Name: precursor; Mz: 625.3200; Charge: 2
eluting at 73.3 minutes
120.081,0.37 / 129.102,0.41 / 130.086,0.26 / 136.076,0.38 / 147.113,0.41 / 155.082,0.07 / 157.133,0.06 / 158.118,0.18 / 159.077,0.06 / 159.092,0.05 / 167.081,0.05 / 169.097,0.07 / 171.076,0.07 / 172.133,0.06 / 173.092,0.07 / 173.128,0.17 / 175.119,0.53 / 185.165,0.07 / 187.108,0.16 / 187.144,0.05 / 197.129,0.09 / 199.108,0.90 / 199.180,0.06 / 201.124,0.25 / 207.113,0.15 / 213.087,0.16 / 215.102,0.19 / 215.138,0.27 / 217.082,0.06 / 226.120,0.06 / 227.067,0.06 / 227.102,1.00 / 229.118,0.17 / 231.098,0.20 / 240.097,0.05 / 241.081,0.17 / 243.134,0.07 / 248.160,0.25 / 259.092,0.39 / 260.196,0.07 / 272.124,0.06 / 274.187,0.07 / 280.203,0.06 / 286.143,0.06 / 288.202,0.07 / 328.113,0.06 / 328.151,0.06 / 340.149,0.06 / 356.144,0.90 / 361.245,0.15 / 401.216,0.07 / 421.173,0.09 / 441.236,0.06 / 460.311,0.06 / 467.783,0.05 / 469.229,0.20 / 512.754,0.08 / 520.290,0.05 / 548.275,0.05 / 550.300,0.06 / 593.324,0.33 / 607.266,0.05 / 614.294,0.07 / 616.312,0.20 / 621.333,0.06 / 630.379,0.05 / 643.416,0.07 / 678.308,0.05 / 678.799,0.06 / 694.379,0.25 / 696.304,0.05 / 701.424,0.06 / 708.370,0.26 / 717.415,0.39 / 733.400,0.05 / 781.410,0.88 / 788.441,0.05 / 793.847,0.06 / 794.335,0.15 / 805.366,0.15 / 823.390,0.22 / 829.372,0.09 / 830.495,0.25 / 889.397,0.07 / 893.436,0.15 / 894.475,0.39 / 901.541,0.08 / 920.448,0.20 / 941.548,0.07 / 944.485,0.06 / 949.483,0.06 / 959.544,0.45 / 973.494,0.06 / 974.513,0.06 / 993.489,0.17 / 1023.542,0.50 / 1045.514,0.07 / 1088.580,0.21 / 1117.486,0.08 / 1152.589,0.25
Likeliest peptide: PEEISSM[Oxidation]VLTK
Probability: 99%
Modifications: oxidation on M7
Chemical formula: C53H92N12O20S
Calculated mass: 1248.6272 Da
Error: -1.4 ppm
Matched intensity: 50%
Bond coverage: 9 of 10
Observed mass: 1248.625 Da
Residues the ladder does not order: S6-M7
Peak identities: 129.102 y1-H2O | 130.086 y1-NH3 | 147.113 y1 | 199.108 a2 | 227.102 b2 | 248.160 y2 | 328.151 a3 | 356.144 b3 | 361.245 y3 | 421.173 internal-SSM[Oxidation]V | 441.236 a4 | 460.311 y4 | 469.229 b4 | 593.324 precursor-CH4SO^2 | 616.312 precursor-H2O^2 | 630.379 y6-CH4SO | 694.379 y6 | 717.415 y7-CH4SO | 781.410 y7 | 830.495 y8-CH4SO | 889.397 b8 | 959.544 y9-CH4SO | 1023.542 y9 | 1088.580 y10-CH4SO | 1152.589 y10

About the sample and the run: Taxon: Homo sapiens. Conditions of this sample: run type: fraction series; strain: HEK293; material: cells; dose: 250 µg peptide; fraction: 01. The experiment used HCD for fragmentation.